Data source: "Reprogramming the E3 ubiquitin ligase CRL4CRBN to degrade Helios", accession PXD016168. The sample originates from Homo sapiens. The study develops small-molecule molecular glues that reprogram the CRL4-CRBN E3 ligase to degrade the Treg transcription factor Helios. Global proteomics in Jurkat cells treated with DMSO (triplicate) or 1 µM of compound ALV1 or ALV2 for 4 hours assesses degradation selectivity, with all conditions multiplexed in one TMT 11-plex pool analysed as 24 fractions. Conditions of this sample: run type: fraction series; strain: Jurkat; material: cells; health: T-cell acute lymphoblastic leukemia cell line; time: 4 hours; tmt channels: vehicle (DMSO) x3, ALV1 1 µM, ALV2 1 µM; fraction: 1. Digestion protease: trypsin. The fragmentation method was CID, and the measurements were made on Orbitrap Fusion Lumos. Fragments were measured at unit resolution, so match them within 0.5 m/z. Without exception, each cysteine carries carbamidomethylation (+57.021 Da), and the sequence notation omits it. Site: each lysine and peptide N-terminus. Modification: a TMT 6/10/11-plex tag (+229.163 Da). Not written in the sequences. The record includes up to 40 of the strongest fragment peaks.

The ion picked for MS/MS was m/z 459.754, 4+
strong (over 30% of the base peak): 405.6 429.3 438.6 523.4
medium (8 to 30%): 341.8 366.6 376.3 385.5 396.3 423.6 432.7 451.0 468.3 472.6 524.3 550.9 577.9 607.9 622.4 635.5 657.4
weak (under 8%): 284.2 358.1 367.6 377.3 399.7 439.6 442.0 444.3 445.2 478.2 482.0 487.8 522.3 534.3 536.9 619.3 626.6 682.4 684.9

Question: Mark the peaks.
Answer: y1 = 376.3; y2 = 523.4; y3 = 622.4; y7(2+) = 534.3; y8(2+) = 577.9; y9(2+) = 635.5; y10(2+) = 684.9; b2 = 468.3; b4 = 682.4; b4(2+) = 341.8; b8(2+) = 550.9; b9(2+) = 607.9; b9(3+) = 405.6; b10(2+) = 657.4; b10(3+) = 438.6; b5(2+) or y8(3+) = 385.5; y1 13C = 377.3; y2 13C = 524.3

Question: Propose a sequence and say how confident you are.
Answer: {"THVDSHGHNVFK": 0.99}